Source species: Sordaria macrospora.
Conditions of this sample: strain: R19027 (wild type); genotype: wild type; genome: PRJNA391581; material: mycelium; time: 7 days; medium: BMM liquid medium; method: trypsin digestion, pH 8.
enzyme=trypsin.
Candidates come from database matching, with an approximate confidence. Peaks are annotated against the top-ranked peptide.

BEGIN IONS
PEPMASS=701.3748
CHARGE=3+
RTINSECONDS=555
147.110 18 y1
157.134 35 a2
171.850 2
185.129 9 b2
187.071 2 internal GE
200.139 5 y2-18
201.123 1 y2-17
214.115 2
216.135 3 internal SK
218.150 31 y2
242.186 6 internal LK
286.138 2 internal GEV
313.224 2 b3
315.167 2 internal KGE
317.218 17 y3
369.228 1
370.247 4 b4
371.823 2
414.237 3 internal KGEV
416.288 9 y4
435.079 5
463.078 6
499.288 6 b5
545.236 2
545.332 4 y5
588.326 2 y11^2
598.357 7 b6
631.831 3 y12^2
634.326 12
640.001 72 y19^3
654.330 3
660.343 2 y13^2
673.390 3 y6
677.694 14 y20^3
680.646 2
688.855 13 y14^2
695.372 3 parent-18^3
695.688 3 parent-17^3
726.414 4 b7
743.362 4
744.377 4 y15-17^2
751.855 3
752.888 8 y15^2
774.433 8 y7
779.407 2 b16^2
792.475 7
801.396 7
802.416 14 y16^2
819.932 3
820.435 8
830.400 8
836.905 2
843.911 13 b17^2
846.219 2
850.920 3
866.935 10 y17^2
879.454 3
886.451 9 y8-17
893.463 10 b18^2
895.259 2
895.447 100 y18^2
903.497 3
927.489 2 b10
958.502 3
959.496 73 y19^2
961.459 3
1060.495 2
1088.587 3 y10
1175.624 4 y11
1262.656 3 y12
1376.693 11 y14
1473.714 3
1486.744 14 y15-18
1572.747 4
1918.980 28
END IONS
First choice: ALKGEVQGGSSKGETQEVVAK [99%]
Theoretical neutral mass: 2101.1015 Da | Backbone bonds with an ion: 18 of 20 | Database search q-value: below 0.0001 | Protein's organism: Sordaria macrospora | Neutral mass: 2101.103 Da